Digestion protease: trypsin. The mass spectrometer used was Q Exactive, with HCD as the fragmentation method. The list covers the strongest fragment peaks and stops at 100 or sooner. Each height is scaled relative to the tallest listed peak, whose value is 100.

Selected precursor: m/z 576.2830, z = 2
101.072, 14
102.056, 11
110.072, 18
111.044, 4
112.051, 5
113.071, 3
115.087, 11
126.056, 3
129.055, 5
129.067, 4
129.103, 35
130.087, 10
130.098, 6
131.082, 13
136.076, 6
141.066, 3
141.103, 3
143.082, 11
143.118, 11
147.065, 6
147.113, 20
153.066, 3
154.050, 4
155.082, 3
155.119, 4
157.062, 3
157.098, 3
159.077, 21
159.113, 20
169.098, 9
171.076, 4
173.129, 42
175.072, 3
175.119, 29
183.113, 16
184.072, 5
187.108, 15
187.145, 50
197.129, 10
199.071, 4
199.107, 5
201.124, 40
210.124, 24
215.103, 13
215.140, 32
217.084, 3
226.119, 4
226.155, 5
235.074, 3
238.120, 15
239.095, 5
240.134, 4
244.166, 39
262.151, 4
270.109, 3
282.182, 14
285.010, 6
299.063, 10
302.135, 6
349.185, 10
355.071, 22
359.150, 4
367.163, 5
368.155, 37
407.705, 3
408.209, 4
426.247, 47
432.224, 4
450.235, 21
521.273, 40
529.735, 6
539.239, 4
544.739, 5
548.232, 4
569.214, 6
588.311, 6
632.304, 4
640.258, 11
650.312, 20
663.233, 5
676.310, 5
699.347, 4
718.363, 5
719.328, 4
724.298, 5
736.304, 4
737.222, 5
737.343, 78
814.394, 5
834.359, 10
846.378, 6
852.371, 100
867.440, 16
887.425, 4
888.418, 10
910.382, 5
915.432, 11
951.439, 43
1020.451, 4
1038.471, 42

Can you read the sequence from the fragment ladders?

The neutral mass calculated from the precursor m/z 576.2830 and charge 2+ is 1150.551 Da.

The y ladder begins at 19.018 (water plus a proton) and is read from the C-terminus:
y1 175.119: +156.101 = R
y2 262.151: +87.032 = S
y3 349.185: +87.034 = S
y4 450.235: +101.050 = T
y5 521.273: +71.038 = A
y6 650.312: +129.039 = E
y7 737.343: +87.031 = S
y8 852.371: +115.028 = D
y9 951.439: +99.068 = V
y10 1038.471: +87.032 = S
The last y ion falls 113.09 short of MH+, which corresponds to L/I

The matched sequence, LSVDSEATSSR, has a theoretical mass of 1150.547 Da. The mass differences alone cannot distinguish L from I.

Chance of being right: 0.99
Marked peaks: 852.37 y8; 737.34 y7; 951.44 y9; 173.13 a2; 1038.47 y10; 521.27 y5; 201.12 b2; 175.12 y1; 450.24 y4; 650.31 y6; 183.11 b2-H2O; 282.18 b3-H2O; 102.06 imm. E; 834.36 y8-H2O; 349.19 y3; 302.14 internal SVD; 262.15 y2; 432.22 y4-H2O; 1020.45 y10-H2O; 632.30 y6-H2O; 719.33 y7-H2O